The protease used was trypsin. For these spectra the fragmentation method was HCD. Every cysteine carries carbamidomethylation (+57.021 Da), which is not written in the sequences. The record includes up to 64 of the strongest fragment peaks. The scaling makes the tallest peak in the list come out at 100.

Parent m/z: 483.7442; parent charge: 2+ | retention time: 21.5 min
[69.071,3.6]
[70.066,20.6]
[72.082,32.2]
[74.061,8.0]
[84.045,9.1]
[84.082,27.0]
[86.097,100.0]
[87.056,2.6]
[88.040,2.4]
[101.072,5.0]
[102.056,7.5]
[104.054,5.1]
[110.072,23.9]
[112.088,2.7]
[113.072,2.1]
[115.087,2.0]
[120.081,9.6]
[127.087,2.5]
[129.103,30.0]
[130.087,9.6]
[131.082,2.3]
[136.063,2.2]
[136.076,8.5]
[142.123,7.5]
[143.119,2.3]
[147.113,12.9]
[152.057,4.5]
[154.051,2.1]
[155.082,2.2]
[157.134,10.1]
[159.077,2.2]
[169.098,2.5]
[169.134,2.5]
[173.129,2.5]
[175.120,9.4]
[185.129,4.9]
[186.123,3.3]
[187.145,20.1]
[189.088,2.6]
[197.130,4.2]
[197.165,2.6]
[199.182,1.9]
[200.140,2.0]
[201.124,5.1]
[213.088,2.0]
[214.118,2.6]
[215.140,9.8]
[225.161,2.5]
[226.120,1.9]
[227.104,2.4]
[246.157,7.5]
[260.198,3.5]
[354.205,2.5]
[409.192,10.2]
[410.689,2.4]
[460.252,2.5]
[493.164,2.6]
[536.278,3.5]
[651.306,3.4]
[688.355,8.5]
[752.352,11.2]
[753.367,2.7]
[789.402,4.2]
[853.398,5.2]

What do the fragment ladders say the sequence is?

The precursor ion (m/z 483.7442, charge 2+) has a neutral mass of 965.474 Da.

The y ions, taken from the C-terminus, build up from water plus a proton (19.018):
y1 147.113: +128.095 = K
y2 260.198: +113.085 = L/I
y4 536.278: +276.080 = a mass that would fit E + M(+15.99)
y5 651.306: +115.028 = D
y6 752.352: +101.046 = T
y7 853.398: +101.046 = T
How far from the last y ion to MH+? 113.08 = L/I

Together the steps give LTTD[gap 276.080]LK, with each open stretch written as its mass. Leu and Ile weigh the same, so both are written L.

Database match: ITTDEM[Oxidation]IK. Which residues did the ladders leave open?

- EM[Oxidation]: calculated 276.078, observed 276.080
Its calculated mass is 965.474 Da, and the precursor gives 965.474.

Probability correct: 0.99
Fragment annotation:
imm. T 74.061
imm. E-H2O 84.045
imm. K-NH3 84.082
imm. L/I 86.097
imm. D 88.040
imm. E 102.056
imm. M 104.054
y1-H2O 129.103
y1-NH3 130.087
y1 147.113
a2 187.145
b2-H2O 197.130
b2 215.140
y2 260.198
int(TDEM[Oxidation]) 493.164
y4 536.278
y5 651.306
y6-CH4SO 688.355
y6 752.352
y7-CH4SO 789.402
y7 853.398